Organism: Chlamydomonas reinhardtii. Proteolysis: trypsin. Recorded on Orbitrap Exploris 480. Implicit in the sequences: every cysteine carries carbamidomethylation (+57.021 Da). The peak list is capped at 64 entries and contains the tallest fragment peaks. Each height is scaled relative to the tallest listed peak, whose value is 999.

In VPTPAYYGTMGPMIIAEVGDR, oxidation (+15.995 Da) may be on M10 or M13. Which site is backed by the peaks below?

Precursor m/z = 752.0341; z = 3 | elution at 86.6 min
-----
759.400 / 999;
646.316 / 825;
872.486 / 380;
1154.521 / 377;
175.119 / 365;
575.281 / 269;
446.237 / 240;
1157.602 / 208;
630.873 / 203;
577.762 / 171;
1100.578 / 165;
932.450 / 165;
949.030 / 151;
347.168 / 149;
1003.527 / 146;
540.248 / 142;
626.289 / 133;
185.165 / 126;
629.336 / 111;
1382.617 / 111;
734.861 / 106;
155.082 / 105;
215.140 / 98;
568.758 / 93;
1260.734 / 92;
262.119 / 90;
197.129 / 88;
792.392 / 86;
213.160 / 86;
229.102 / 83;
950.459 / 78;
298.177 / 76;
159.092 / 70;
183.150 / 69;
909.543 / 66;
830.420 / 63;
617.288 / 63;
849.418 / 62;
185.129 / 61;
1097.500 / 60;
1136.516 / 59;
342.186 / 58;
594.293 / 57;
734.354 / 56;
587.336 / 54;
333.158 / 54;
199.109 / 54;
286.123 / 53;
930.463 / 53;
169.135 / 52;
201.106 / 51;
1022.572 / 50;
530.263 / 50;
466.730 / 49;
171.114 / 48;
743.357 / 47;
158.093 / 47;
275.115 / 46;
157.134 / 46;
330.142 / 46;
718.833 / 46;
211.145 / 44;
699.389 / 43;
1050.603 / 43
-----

The site of modification is M10; the peptide is VPTPAYYGTM(ox)GPMIIAEVGDR. Ion evidence (y10 at 1100.578, b11 at 1154.521 and y11 at 1157.602) fits M10, not M13.

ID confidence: 98%
Peak annotations: 155.082 -> internal GP | 157.134 -> internal IA-CO | 158.093 -> y1-NH3 | 169.135 -> a2 | 171.114 -> internal PT-CO | 175.119 -> y1 | 185.129 -> internal IA | 197.129 -> b2 | 199.109 -> internal PT | 201.106 -> internal PM-CO | 229.102 -> internal PM | 286.123 -> internal GPM | 298.177 -> b3 | 330.142 -> y3-NH3 | 342.186 -> internal PMI | 347.168 -> y3 | 446.237 -> y4 | 530.263 -> internal PTPAY | 575.281 -> y5 | 629.336 -> b6 | 646.316 -> y6 | 759.400 -> y7 | 792.392 -> b7 | 849.418 -> b8 | 872.486 -> y8 | 932.450 -> b9-H2O | 950.459 -> b9 | 1003.527 -> y9 | 1097.500 -> b10 | 1100.578 -> y10 | 1136.516 -> b11-H2O | 1154.521 -> b11 | 1157.602 -> y11 | 1382.617 -> b13